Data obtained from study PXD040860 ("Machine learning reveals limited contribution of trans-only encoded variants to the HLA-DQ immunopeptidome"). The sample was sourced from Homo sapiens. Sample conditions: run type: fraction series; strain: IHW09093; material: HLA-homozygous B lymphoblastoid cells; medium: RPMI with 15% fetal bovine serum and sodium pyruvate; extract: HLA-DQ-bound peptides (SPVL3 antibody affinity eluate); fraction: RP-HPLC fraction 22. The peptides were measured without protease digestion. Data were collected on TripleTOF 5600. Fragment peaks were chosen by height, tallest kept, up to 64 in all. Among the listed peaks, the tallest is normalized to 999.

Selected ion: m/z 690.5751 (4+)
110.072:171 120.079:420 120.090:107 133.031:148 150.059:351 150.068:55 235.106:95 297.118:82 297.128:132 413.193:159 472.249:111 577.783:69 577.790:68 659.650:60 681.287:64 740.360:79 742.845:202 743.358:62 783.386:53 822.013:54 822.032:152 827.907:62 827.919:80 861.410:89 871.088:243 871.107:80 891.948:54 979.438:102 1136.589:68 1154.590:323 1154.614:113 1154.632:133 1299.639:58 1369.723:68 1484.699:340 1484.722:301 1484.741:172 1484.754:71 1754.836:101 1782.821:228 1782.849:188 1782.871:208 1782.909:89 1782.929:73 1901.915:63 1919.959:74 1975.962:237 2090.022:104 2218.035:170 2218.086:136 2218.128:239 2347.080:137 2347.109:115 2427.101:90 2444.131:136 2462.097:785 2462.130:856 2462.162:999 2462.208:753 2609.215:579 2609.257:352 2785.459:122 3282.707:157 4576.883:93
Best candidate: RSLDRNLPSDSQDLGQHGLEEDFM
Certainty: secure
Not ruled out: none found
Formula: C114H179N35O43S
Calculated monoisotopic mass: 2758.2617 Da
Share of listed intensity explained: 25%
Cleavages seen: 13 of 23
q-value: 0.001
From protein: Serglycin (SRGN, P10124)
Protein positions: 134-157
Measured neutral mass: 2758.271 Da
Identified fragments: 150.059 is y1, 297.128 is y2, 472.249 is b4, 1154.590 is b10, 577.790 is b10^2, 1369.723 is b12, 1484.699 is b13, 742.845 is b13^2, 827.907 is b15^2, 1782.871 is b16, 891.948 is b16^2, 1919.959 is b17, 659.650 is b18^3, 2090.022 is b19, 740.360 is b20^3, 783.386 is b21^3, 1136.589 is b10-18, 1901.915 is b17-18, 110.072 is immonium H, 120.079 is immonium F, 743.358 is b13^2 13C